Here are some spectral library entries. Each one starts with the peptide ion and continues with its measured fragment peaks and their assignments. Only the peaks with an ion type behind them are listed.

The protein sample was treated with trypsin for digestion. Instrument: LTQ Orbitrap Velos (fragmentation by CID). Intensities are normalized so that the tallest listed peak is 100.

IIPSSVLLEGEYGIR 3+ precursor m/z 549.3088
175.119, 4.7 = y1
199.180, 14.8 = a2
227.175, 17.7 = b2
288.203, 8.0 = y2
345.224, 18.3 = y3
347.679, 2.8 = y6²⁺
412.200, 6.6 = y7²⁺
468.742, 7.5 = y8²⁺
473.920, 12.3 = y13³⁺
508.288, 10.7 = y4
525.284, 13.0 = y9²⁺
597.359, 16.8 = b6
637.329, 4.2 = y5
694.351, 30.8 = y6
701.371, 3.7 = y13-H2O²⁺
710.375, 100.0 = y13²⁺
823.398, 10.6 = y7
Assignment confidence: confident, 99%

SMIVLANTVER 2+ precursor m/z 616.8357
304.161, 36.3 = y2
332.163, 36.9 = b3
403.230, 23.5 = y3
431.231, 61.3 = b4
504.278, 14.5 = y4
507.800, 27.5 = y9²⁺
526.302, 18.9 = b5-H2O
544.315, 86.0 = b5
597.340, 39.3 = b6-H2O
600.308, 42.2 = y5-H2O
601.295, 32.2 = y5-NH3
671.345, 23.8 = y6-H2O
672.335, 17.8 = y6-NH3
689.355, 100.0 = y6
784.426, 16.7 = y7-H2O
802.438, 62.0 = y7
901.508, 43.9 = y8
929.512, 14.3 = b9
1014.594, 14.0 = y9
1058.555, 18.1 = b10
Assignment confidence: confident, 99%